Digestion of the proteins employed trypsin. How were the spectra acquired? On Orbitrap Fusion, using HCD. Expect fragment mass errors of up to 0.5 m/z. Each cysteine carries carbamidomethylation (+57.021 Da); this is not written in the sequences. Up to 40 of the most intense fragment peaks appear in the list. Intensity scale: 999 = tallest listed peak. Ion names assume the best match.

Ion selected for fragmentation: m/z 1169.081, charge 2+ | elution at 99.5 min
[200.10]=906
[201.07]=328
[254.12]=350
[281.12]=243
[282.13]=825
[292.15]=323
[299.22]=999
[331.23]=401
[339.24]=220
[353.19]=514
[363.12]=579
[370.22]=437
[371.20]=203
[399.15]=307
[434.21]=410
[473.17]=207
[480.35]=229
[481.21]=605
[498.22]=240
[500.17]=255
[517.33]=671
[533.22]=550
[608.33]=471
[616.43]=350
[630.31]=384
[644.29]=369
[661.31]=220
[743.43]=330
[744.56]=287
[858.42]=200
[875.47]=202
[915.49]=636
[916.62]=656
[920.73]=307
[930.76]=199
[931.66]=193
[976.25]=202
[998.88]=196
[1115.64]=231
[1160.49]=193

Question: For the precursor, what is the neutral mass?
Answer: Using (m/z − 1.00728) × 2, the mass is 2336.147 Da.

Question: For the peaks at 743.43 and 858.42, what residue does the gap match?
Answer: The residue matching the gap of 114.99 is aspartate (D), residue mass 115.03.

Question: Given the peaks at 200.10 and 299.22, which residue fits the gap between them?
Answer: The spacing of 99.12 matches valine (V), whose residue mass is 99.07.

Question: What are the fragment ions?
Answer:
  331.23 y3 +ALK
  517.33 y5 +GE
  630.31 y6 +L
  743.43 y7 +I
  858.42 y8 +D
  915.49 y9 +G
  1115.64 y11 +SL
  920.73 y19^2
  200.10 b2 +QA
  299.22 b3 +V
  370.22 b4 +A
  498.22 b5 +Q
  661.31 b6 +Y
  500.17 y5-17
  281.12 b3-18
  282.13 b3-17
  353.19 b4-17
  480.35 b5-18
  481.21 b5-17
  644.29 b6-17
  875.47 b9-17

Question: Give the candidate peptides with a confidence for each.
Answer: QAVAQYGSSDSGASLGDILGEALK
Confidence: confident, 99%
Alternative assignments: nothing close

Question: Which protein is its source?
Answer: 30S ribosomal protein S1 (rpsA, A0A147J5T8, Sphingomonas sanguinis), residues 541 to 564; number of other genes with the same peptide: 2.

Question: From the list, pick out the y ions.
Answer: y3, y5, y6, y7, y8, y9, y11 and y19.

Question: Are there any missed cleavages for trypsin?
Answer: Missed sites: 0.